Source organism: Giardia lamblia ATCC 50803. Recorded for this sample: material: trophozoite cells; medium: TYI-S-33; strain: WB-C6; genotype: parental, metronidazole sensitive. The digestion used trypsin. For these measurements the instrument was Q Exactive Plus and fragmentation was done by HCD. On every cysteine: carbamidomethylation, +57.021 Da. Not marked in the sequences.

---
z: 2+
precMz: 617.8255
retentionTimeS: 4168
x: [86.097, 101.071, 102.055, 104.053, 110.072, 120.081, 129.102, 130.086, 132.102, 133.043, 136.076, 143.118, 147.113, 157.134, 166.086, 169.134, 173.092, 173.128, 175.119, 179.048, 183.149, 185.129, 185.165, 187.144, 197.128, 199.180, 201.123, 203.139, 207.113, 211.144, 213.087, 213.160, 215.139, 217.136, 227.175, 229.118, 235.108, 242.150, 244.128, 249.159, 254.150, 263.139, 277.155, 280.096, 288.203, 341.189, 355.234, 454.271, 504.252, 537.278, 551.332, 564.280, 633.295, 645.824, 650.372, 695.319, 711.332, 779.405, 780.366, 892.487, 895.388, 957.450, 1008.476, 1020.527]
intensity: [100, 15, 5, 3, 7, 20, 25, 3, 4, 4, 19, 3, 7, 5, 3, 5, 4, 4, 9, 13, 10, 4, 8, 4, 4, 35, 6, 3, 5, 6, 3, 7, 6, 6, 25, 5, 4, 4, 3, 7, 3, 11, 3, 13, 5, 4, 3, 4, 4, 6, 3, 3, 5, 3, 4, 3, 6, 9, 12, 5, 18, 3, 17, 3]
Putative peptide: LLIDFEQNSR
Confidence: 0.99
Also possible: none
Modifications: none
Explained intensity: 49%
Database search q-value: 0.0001
From protein: Kinase, NEK (GL50803_0087677, A8B6P4)
Position in protein: 1131-1140
Species: Giardia intestinalis
Neutral mass: 1233.636 Da
Residues whose order the peaks leave open: Q7-S9
Ion assignments:
175.12,y(1)
504.25,y(4)
633.30,y(5)
780.37,y(6)
895.39,y(7)
1008.48,y(8)
227.18,b(2)
199.18,a(2)
201.12,int ID-CO
229.12,int ID
86.10,imm. L/I
101.07,imm. Q
102.06,imm. E
120.08,imm. F